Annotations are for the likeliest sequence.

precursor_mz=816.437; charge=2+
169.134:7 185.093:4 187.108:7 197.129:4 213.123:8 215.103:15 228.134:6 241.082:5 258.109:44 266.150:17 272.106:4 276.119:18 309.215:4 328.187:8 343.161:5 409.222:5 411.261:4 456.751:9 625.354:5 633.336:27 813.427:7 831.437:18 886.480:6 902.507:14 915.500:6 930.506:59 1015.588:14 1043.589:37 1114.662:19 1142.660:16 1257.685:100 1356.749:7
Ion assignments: 187.108 VD-CO internal; 215.103 VD internal; 228.134 VQ internal; 258.109 y2-H2O; 276.119 y2; 328.187 LVD internal; 343.161 DVQ internal; 411.261 PTVL internal; 456.751 b8-H2O^2; 625.354 PTVLVD internal; 633.336 b5; 813.427 b7-H2O; 831.437 b7; 902.507 a8; 930.506 b8; 1015.588 a9; 1043.589 b9; 1114.662 a10; 1142.660 b10; 1257.685 b11; 1356.749 b12
Putative peptide: ERYIAPTVLVDVQE
P(correct): 0.99
Other contenders: none in contention
Modifications: none; Molecular formula: C73H118N18O24; Calculated mass: 1630.8566 Da; Cleavages seen: 7 of 13; Measured neutral mass: 1630.859 Da; Stretches of unproven order: E1-A5, P6-T7, Q13-E14

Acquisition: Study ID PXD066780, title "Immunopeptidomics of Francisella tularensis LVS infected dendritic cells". Measurement was carried out with no protease digestion. MS/MS acquired on Q Exactive.